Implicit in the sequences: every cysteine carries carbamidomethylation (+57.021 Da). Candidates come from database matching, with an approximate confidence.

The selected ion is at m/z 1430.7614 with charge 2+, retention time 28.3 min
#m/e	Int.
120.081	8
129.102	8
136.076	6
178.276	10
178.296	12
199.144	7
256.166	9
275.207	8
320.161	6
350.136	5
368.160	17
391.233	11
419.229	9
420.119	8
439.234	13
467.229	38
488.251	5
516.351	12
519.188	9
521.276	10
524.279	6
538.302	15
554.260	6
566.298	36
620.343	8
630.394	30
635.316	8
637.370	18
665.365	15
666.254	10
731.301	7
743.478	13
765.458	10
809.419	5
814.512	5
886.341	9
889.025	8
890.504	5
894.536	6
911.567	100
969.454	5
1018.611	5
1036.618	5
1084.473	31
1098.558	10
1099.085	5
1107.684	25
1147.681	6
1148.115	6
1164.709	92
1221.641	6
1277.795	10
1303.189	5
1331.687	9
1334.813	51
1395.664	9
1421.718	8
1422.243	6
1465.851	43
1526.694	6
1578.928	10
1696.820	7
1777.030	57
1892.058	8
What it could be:
1) VVGYFVSGCDPTIMGIGPVPAINGALKK, confident
PTMs: only the fixed ones
Chemical formula: C130H210N32O36S2
Precursor mass error: +1.9 ppm
Share of listed intensity explained: 83%
Backbone bonds with an ion: 20 of 27
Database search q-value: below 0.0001
Organism: Mus musculus
Fragment assignments: 275.207 = y2 +KK | 516.351 = y5 +GAL | 630.394 = y6 +N | 743.478 = y7 +I | 814.512 = y8 +A | 911.567 = y9 +P | 1107.684 = y11 +PV | 1164.709 = y12 +G | 1277.795 = y13 +I | 1334.813 = y14 +G | 1465.851 = y15 +M | 1578.928 = y16 +I | 1777.030 = y18 +PT | 889.025 = y18++ | 1892.058 = y19 +D | 1148.115 = y23++ | 1221.641 = y24++ +F | 1303.189 = y25++ +Y | 1331.687 = y26++ +G | 199.144 = b2 +VV | 256.166 = b3 +G | 419.229 = b4 +Y | 566.298 = b5 +F | 665.365 = b6 +V | 809.419 = b8 +SG | 969.454 = b9 +C | 1084.473 = b10 +D | 1395.664 = b13 +PTI | 1526.694 = b14 +M | 1696.820 = b16 +GI | 129.102 = y1-H2O | 894.536 = y9-NH3 | 1147.681 = y12-NH3 | 391.233 = a4 | 538.302 = a5 | 637.370 = a6 | 1422.243 = parent-NH3++ | 320.161 = int(VGY) | 368.160 = int(GYF) | 420.119 = int(SGCD) | 467.229 = int(VGYF) | 524.279 = int(PAINGA) | 120.081 = Imm-F | 136.076 = Imm-Y

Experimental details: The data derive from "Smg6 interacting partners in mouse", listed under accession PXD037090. Taxon: Mus musculus. Conditions of this sample: material: chromatoid body from testis; genotype: Smg6 germ-cell conditional knockout (Ngn3-Cre); extract: DDX4 immunoprecipitation (chromatoid body isolation). Digestion protease: trypsin. The instrument in this experiment was LTQ Orbitrap Elite; ions were fragmented by HCD.